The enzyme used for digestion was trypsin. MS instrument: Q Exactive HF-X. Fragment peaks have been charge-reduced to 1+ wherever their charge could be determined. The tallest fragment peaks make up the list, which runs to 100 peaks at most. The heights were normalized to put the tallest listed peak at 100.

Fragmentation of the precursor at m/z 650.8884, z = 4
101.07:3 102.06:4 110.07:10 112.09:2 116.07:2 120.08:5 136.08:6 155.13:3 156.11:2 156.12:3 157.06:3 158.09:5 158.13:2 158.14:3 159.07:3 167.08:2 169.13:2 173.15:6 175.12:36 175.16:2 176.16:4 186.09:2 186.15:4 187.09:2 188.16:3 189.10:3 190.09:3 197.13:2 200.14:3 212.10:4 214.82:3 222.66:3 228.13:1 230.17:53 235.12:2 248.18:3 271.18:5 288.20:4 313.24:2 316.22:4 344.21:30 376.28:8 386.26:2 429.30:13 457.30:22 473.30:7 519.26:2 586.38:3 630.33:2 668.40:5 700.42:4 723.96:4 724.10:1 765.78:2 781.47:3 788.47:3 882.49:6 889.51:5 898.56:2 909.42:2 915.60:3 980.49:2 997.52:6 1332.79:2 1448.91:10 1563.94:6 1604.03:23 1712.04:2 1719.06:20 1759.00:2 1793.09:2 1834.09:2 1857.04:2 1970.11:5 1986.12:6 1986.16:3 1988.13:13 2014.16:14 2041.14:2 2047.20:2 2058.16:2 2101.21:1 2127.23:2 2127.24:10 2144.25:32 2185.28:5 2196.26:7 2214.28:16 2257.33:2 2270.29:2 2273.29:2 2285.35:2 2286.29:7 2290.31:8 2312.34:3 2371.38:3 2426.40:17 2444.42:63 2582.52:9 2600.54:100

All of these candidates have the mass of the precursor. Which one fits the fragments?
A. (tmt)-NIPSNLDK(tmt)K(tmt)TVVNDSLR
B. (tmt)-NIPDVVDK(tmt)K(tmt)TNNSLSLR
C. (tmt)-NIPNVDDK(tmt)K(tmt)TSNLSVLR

Option C. Counting the matched b and y ions gives 8 for A, 8 for B and 19 for C.

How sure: firm
Fragment ions:
mz,ion
2600.54,prec
230.17,cleaved tag
175.12,y1
2144.25,y15
344.21,b1
1604.03,y10
457.30,b2
1719.06,y11
2214.28,b14
2014.16,b12
429.30,a2
2127.24,b13
2196.26,b14-H2O
882.49,b6
997.52,b7
668.40,b4
158.09,y1-NH3
889.51,y8
271.18,y2-NH3
316.22,a1
288.20,y2
788.47,y7
1986.16,a12
112.09,immonium R-NH3
1712.04,b9
980.49,b7-NH3
1834.09,y12
2257.33,y16
2127.23,y15-NH3
2047.20,y14